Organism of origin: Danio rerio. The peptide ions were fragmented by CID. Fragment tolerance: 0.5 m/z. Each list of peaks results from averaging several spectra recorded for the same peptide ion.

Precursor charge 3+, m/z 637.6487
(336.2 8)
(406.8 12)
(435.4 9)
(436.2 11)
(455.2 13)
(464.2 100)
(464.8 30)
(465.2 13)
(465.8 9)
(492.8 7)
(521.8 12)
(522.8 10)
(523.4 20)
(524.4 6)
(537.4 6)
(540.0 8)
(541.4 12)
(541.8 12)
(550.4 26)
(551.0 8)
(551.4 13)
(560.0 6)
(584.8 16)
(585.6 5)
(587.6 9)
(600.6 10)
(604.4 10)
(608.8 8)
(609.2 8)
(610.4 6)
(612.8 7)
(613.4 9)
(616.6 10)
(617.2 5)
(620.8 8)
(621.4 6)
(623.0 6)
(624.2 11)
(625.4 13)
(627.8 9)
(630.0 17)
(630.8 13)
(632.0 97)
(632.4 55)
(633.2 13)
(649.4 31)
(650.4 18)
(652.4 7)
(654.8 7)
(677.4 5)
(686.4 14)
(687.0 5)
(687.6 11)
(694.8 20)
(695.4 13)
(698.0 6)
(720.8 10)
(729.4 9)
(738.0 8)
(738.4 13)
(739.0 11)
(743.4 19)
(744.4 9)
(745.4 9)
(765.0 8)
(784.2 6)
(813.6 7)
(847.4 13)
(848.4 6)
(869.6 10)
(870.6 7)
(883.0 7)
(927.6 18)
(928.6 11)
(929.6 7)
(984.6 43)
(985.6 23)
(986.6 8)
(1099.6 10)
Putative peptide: HISLVVYGDPSGYSAM(+15.99)AK
Estimated confidence: 0.99
Modifications: oxidation on M16 | Matched intensity: 43% | Bond coverage: 10 of 17 | Order not fixed by the main ion series: H1-V6, P10-S11, A15-M16
Assigned peaks: 436.2 = y4 | 523.4 = y5 +S | 686.4 = y6 +Y | 743.4 = y7 +G | 927.6 = y9 +PS | 464.2 = y9(2+) | 521.8 = y10(2+) +D | 1099.6 = y11 +G | 649.4 = b6 | 869.6 = b8 +YG | 435.4 = b8(2+) | 984.6 = b9 +D | 492.8 = b9(2+) | 584.8 = b11(2+) +PS | 613.4 = b12(2+) +G | 738.4 = b14(2+) +YS | 847.4 = b16(2+) +AM(+15.99) | 883.0 = b17(2+) +A | 604.4 = b12-H2O(2+) | 729.4 = b14-H2O(2+) | 765.0 = b15-H2O(2+) | 541.4 = b10(2+) or y11-H2O(2+) | 550.4 = b5 or y11(2+) | 524.4 = y5+i | 744.4 = y7+i | 870.6 = b8+i | 928.6 = y9+i | 985.6 = b9+i